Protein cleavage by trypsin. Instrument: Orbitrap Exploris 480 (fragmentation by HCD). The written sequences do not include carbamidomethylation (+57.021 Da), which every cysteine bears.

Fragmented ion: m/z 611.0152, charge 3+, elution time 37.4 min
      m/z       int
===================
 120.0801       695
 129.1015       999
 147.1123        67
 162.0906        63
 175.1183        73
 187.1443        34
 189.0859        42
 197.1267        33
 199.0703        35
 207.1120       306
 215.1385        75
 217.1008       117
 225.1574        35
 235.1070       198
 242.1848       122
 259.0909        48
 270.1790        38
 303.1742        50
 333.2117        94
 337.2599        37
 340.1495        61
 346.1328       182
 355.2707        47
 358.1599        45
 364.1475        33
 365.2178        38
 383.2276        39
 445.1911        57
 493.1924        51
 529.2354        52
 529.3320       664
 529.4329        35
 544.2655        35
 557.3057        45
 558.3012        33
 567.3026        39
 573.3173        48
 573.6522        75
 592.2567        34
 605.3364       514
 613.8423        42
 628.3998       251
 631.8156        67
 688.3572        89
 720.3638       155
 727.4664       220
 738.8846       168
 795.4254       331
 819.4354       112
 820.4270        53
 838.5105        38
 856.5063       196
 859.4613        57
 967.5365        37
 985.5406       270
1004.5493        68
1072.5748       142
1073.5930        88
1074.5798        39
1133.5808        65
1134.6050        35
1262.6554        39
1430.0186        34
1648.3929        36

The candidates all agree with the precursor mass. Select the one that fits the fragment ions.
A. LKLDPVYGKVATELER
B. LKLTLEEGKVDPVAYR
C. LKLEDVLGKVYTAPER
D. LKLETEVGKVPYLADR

B, sequence LKLTLEEGKVDPVAYR.

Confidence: very strong
Fragment ions: 175.12 [y1] | 225.16 [b2-17] | 242.18 [b2] | 303.17 [y5(2+)] | 337.26 [b3-18] | 355.27 [b3] | 558.30 [y10-18(2+)] | 567.30 [y10(2+)] | 573.32 [y15(3+)] | 573.65 [y15(3+) isotope] | 605.34 [y5] | 613.84 [b11(2+)] | 631.82 [y11(2+)] | 688.36 [y12(2+)] | 720.36 [y6] | 738.88 [y13(2+)] | 795.43 [y14(2+)] | 819.44 [y7] | 859.46 [y15(2+)] | 1004.55 [y9] | 1133.58 [y10] | 1262.66 [y11]